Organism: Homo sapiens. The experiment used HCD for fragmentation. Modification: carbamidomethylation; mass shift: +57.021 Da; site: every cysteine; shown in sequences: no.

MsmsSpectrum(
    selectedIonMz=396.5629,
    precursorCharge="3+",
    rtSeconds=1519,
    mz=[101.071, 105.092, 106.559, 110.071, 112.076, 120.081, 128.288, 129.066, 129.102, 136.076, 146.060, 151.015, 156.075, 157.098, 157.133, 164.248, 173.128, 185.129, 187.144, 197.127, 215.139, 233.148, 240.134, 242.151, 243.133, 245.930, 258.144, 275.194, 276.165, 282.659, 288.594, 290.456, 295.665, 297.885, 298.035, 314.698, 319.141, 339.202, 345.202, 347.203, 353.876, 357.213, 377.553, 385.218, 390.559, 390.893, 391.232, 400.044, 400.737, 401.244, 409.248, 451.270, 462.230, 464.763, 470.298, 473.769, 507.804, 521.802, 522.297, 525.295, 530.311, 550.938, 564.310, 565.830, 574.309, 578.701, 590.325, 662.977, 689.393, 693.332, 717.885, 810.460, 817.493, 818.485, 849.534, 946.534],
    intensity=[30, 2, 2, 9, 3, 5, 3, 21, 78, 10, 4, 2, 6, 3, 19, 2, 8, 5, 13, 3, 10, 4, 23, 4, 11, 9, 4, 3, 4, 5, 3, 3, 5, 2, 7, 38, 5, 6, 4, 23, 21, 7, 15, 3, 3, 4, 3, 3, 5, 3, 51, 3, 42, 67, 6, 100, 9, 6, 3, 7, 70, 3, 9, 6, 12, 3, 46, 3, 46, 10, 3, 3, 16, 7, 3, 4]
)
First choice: GAIEKVKDATR (confidence 0.99)
PTMs: none
Formula: C50H90N16O17
Protein match: Carbamoyl-phosphate synthase [ammonia], mitochondrial (CPS1, P31327)
Ions assigned: 101.071 [a2], 129.066 [b2], 157.133 [int. AI-CO], 185.129 [int. AI], 215.139 [int. IE-CO], 240.134 [int. EK-H2O], 242.151 [b3], 243.133 [int. IE], 258.144 [int. EK], 276.165 [y2], 295.665 [y5^2], 339.202 [int. EKV-H2O], 345.202 [y6^2], 347.203 [y3], 353.876 [y9^3], 357.213 [int. EKV], 377.553 [y10^3], 390.559 [precursor-H2O^3], 390.893 [precursor-H2O^3 M+1], 400.737 [y7-NH3^2], 409.248 [y7^2], 462.230 [y4], 464.763 [y8-H2O^2], 470.298 [int. IEKV], 473.769 [y8^2], 521.802 [y9-NH3^2], 530.311 [y9^2], 565.830 [y10^2], 590.325 [y5], 689.393 [y6], 817.493 [y7], 946.534 [y8]